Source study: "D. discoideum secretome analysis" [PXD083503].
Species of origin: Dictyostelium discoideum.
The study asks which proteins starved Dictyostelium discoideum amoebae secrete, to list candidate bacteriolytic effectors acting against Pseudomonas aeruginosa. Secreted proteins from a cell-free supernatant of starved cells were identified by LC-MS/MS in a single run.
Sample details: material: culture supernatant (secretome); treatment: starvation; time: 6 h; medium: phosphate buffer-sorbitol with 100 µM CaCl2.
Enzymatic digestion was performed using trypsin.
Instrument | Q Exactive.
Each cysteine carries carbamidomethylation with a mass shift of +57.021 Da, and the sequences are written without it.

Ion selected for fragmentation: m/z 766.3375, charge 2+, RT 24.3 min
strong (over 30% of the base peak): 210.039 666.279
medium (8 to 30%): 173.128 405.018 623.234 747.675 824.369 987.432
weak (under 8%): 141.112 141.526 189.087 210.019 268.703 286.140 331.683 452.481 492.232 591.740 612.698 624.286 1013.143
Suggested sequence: SLPSCYSASSSNSGK
Confidence in the match: 0.90
Formula: C61H98N18O26S | Calculated monoisotopic mass: 1530.6620 Da | Observed mass: 1530.660 Da
Annotated peaks:
- y(13)^2+, 666.279
- a(2), 173.128
- y(9), 824.369
- y(10), 987.432
- y(5), 492.232